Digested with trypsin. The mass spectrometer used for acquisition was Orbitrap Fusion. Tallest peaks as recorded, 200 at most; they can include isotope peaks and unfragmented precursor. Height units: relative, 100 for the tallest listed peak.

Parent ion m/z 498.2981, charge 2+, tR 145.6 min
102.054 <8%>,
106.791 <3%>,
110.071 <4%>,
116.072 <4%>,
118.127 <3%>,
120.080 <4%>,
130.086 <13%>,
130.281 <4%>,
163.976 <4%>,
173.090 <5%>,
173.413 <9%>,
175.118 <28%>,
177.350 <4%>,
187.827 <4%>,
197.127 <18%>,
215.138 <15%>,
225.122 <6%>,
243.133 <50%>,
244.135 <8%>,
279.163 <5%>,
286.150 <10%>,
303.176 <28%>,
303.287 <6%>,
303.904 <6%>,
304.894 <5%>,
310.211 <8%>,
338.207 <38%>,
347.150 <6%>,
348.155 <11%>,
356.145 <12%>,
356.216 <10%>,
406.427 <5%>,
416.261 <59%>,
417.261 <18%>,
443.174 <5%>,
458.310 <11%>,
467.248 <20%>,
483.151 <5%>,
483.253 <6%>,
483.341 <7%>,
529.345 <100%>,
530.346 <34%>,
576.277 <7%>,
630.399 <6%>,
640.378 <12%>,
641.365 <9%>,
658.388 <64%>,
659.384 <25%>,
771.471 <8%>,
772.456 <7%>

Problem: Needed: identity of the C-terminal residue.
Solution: That is arginine (R).

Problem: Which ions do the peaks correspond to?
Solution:
175.12,y1
303.18,y2
416.26,y3
529.35,y4
658.39,y5
771.47,y6
225.12,b2
338.21,b3
467.25,b4
286.15,y2-NH3
640.38,y5-H2O
641.37,y5-NH3
197.13,a2
310.21,a3
215.14,internal LE-CO
243.13,internal LE
356.22,internal ILE
102.05,Imm-E
244.14,internal LE M+1
417.26,y3 M+1
530.35,y4 M+1

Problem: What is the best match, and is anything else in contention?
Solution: (pyro)-QILELLQR
Reliability: secure, 99%

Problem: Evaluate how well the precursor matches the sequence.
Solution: Error +0.5 ppm vs. calculated m/z 498.2978.